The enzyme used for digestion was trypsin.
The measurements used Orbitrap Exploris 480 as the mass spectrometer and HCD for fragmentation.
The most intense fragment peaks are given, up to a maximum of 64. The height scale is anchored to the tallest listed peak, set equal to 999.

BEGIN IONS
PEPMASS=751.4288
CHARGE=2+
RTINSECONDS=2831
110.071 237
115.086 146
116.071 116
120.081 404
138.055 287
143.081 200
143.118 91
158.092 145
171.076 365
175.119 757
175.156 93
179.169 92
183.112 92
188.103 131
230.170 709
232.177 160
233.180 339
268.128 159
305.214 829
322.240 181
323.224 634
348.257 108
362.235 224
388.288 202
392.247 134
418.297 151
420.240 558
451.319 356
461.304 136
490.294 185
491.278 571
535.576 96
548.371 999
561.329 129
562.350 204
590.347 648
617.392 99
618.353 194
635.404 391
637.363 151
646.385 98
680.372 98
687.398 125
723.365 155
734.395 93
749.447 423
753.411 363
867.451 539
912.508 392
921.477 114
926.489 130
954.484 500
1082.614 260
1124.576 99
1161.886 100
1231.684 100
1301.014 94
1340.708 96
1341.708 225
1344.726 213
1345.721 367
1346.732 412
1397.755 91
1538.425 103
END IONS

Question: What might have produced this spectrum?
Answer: (tmtpro)-DAVYNSPK(tmtpro)
Confidence: secure, 99%
Other contenders: -

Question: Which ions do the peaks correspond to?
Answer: 305.214 = whole tag | 392.247 = a1+ | 420.240 = b1+ | 451.319 = y1+ | 491.278 = b2+ | 548.371 = y2+ | 562.350 = a3+ | 590.347 = b3+ | 617.392 = y3-H2O+ | 635.404 = y3+ | 749.447 = y4+ | 753.411 = b4+ | 867.451 = b5+ | 912.508 = y5+ | 926.489 = a6+ | 954.484 = b6+ | 1082.614 = y7+

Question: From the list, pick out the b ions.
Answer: b1, b2, b3, b4, b5 and b6.